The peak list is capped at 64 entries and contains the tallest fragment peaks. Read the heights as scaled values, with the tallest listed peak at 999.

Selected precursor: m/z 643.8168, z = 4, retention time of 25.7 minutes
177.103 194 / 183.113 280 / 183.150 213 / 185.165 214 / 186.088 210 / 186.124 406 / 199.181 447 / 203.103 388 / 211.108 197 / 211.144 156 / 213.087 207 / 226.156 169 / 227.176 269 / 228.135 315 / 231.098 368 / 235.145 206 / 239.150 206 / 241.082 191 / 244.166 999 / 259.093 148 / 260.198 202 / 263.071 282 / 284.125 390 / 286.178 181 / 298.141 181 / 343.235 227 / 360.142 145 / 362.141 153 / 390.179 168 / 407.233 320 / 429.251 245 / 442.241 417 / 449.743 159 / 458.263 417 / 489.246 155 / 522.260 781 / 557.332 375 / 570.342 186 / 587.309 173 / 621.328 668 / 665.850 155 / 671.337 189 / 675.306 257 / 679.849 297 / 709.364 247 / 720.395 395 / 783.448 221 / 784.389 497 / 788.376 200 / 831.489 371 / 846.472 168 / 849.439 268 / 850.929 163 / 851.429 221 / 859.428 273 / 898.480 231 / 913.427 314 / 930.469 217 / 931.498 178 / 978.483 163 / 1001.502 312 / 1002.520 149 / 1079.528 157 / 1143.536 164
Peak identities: 260.198 [y_2]; 407.233 [y_3]; 522.260 [y_4]; 621.328 [y_5]; 784.389 [y_6]; 913.427 [y_7]; 1143.536 [y_9]; 442.241 [b_4]; 570.342 [b_5]; 783.448 [b_7]; 898.480 [b_8]; 449.743 [b_8++]; 587.309 [b_11++]; 679.849 [b_13++]; 343.235 [y_3-CH4SO]; 458.263 [y_4-CH4SO]; 557.332 [y_5-CH4SO]; 720.395 [y_6-CH4SO]; 849.439 [y_7-CH4SO]; 978.483 [y_8-CH4SO]; 1079.528 [y_9-CH4SO]; 239.150 [b_2-NH3]; 671.337 [b_13-NH3++]; 360.142 [TEE internal]; 362.141 [VDM(+15.99) internal]; 390.179 [AGFN internal]
What it could be:
* VRADKNVN(+0.98)AGFNAATEEYVDM(+15.99)IK | 90%
* VRADKN(+0.98)VNAGFNAATEEYVDM(+15.99)IK | 5%
Modifications: deamidation on N8 and oxidation on M21
Error: +4.1 ppm
Explained intensity: 43%
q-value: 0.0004
Taxon: Nitrospira moscoviensis
Order taken from the database: V1-D4, N6-V7, A9-F11, N12-A13, T15-E16, I22-K23

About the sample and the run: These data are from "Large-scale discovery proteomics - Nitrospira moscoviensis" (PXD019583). The sample is from Nitrospira moscoviensis. Digestion: trypsin. Mass spectrometer: Q Exactive.